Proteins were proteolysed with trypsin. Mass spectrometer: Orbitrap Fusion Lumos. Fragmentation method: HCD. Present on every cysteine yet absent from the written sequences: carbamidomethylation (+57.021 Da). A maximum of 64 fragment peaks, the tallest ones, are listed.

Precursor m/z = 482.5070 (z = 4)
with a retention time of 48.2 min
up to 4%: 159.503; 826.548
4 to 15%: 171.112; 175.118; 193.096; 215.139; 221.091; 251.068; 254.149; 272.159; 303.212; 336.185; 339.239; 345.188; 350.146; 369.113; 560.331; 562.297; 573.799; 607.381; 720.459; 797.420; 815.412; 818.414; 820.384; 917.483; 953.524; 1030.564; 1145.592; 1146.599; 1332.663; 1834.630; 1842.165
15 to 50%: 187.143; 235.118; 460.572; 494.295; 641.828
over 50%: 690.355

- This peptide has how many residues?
  16 amino acid residues.

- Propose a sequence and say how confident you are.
  YGLTIPHDLVEEAWKR (99%)

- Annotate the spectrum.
  690.36: y11^2+
460.57: y11^3+
641.83: y10^2+
187.14: internal LT-CO
235.12: internal PH
1146.60: y9 isotope
818.41: y6
221.09: b2
1145.59: y9
272.16: internal GLT
1030.56: y8
254.15: internal GLT-H2O
193.10: a2
797.42: y13^2+
350.15: internal PHD
175.12: y1
215.14: internal LT
560.33: y4
917.48: y7
562.30: internal PHDLV
345.19: y5^2+
171.11: internal GL
303.21: y2
336.19: y5-H2O^2+